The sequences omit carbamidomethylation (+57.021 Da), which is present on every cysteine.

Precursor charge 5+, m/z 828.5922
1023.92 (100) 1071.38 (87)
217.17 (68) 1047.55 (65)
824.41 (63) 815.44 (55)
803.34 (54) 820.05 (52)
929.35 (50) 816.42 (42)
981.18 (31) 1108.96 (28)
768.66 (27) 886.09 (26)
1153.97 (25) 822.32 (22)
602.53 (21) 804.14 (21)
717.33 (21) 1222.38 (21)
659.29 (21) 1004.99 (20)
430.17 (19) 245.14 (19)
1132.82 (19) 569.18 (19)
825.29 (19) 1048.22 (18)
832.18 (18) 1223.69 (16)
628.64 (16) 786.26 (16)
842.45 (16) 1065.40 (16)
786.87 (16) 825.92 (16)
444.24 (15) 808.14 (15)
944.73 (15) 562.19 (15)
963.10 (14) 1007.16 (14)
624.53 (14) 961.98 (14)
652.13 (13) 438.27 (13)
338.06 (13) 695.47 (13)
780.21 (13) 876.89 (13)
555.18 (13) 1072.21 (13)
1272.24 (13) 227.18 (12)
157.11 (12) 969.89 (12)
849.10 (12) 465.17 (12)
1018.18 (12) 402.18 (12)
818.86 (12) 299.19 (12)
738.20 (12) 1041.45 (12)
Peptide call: MLGGAEDAALAAGAGVELVHCYSLVHDDLPAMDDDDLRR (confidence 90%)
Formula: C174H276N50O61S3
Calculated monoisotopic mass: 4137.9194 Da
Precursor mass error: +1.3 ppm
Share of listed intensity explained: 43%
Bonds covered: 11 of 38
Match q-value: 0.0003
Measured neutral mass: 4137.925 Da
Assignments: {"y3": 444.24, "y10^2+": 602.53, "y19^2+": 1153.97, "y20^2+": 1222.38, "y20^3+": 815.44, "y24^3+": 961.98, "y25^3+": 981.18, "y27^3+": 1023.92, "y28^3+": 1047.55, "b2": 245.14, "b5": 430.17, "b10": 929.35, "b12": 1071.38, "b19^2+": 849.10, "y1-H2O": 157.11, "b2-H2O": 227.18, "a2": 217.17, "a8": 717.33, "b12 iso1": 1072.21}

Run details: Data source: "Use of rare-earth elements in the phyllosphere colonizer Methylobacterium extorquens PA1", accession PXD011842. The origin of the sample is Methylorubrum extorquens PA1. Conditions of this sample: strain: PA1; material: bacterial cells; setting: in planta (Arabidopsis thaliana phyllosphere). The protease here was trypsin. MS/MS on Orbitrap Fusion, fragmentation by HCD. Fragments were measured at unit resolution, so match them within 0.5 m/z.